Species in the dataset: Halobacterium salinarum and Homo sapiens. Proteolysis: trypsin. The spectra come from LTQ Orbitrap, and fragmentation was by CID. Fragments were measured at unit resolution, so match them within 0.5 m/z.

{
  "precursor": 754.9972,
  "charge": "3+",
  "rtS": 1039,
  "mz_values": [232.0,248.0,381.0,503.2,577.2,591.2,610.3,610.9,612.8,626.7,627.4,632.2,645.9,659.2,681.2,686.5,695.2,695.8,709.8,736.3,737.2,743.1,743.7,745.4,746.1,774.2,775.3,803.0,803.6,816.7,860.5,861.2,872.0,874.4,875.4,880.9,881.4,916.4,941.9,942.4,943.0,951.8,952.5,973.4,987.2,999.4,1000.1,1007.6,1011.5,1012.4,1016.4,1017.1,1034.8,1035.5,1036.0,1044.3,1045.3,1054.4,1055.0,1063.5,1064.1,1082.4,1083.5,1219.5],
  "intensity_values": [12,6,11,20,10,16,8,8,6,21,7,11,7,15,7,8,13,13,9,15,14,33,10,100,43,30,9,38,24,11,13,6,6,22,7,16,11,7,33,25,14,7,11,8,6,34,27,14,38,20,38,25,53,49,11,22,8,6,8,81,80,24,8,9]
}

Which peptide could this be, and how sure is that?
HGADYDDAQAHAHELEAAEGR, probability 99%

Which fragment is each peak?
232.0,y2
248.0,b3-H2O
381.0,b4
503.2,y5
591.2,b11++
610.3,y11++
626.7,b12++
632.2,y6
645.9,y12++
659.2,b6
695.2,b13++
709.8,y13++
736.3,y14-H2O++
745.4,y7
774.2,b7
775.3,b7 isotope
803.0,y15++
816.7,b15++
860.5,y16++
872.0,b16-H2O++
874.4,y8
875.4,y8 isotope
880.9,b16++
916.4,b17++
941.9,y17++
951.8,b18++
973.4,b9
999.4,y18++
1007.6,b19-H2O++
1011.5,y9
1012.4,y9 isotope
1016.4,b19++
1034.8,y19++
1044.3,b10
1045.3,b10 isotope
1054.4,y20-H2O++
1063.5,y20++
1082.4,y10
1083.5,y10 isotope
1219.5,y11

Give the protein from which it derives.
threonine ammonia-lyase (iluA, Q9HNH6, Halobacterium salinarum), residues 205 to 225 (not unique: other genes encoding it, 1).

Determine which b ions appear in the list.
b4, b6, b7, b9, b10, b11, b12, b13, b15, b16, b17, b18 and b19.